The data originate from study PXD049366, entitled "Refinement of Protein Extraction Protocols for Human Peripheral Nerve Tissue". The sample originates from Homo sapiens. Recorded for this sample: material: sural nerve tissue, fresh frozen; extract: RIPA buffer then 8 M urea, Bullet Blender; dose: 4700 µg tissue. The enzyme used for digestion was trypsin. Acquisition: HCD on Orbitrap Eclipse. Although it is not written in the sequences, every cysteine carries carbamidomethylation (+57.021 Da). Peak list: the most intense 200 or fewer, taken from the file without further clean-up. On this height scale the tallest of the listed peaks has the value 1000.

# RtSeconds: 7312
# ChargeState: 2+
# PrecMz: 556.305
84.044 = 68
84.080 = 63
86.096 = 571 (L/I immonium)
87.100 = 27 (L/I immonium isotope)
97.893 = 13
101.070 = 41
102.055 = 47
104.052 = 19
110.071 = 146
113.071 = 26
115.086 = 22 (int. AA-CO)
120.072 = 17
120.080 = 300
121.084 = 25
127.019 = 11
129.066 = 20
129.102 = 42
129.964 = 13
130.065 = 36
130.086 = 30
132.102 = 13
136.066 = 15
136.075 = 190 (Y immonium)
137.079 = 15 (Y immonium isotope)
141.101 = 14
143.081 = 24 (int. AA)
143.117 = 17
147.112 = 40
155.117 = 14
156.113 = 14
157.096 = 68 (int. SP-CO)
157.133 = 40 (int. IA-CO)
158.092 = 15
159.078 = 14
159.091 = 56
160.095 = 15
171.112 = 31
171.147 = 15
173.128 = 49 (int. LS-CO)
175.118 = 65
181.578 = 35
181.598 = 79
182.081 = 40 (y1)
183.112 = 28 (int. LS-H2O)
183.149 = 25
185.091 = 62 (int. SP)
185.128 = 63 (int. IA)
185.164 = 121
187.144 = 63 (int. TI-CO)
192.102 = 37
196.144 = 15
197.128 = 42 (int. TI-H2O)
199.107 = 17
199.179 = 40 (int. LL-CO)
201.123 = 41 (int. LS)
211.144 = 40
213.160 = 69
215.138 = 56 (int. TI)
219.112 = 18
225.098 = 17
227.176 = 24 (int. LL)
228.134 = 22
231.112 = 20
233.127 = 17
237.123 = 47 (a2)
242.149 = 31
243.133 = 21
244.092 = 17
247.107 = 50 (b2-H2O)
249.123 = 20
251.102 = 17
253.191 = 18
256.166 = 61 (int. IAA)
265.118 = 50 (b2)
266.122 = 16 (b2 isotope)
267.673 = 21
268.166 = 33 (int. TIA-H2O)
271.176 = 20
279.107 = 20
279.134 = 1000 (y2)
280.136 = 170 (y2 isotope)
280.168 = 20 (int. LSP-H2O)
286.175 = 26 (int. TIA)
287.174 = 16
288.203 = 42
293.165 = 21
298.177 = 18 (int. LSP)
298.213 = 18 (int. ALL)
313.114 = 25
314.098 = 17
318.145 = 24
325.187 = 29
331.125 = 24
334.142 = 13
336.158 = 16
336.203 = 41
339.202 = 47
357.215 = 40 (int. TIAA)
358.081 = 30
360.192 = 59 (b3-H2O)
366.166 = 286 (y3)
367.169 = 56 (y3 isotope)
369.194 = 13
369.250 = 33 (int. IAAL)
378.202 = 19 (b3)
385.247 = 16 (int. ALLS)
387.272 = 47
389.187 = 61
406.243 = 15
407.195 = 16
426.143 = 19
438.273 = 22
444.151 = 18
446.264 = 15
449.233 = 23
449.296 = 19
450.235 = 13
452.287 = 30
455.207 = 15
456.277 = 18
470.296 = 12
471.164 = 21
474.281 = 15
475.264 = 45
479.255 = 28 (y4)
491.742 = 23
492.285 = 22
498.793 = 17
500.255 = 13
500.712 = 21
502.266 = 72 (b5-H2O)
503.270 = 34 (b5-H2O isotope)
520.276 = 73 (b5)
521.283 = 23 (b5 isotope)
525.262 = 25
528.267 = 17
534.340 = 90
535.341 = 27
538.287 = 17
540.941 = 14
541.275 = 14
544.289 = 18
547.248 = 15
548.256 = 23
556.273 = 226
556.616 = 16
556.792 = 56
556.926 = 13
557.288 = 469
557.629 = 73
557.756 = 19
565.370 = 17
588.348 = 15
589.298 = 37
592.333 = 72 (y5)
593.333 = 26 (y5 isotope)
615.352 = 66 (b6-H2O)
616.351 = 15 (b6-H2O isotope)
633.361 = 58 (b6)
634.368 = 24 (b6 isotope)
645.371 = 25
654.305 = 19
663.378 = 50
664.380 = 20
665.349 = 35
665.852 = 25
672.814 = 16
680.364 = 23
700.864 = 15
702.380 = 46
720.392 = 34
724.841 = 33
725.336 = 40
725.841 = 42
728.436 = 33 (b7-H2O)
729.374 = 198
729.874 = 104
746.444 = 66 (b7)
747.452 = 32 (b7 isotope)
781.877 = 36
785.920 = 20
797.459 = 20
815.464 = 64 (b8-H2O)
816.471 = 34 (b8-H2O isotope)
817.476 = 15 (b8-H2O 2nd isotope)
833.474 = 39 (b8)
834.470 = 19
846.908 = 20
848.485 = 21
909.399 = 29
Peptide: YTIAALLSPY
ID confidence: 0.99
Other candidates: nothing close
Molecular formula: C54H82N10O15 | Monoisotopic mass: 1110.5961 Da | Explained intensity: 46% | Backbone bonds with an ion: 7 of 9 | Specificity: one end was not made by the enzyme | Order not shown by the fragments: Y1-T2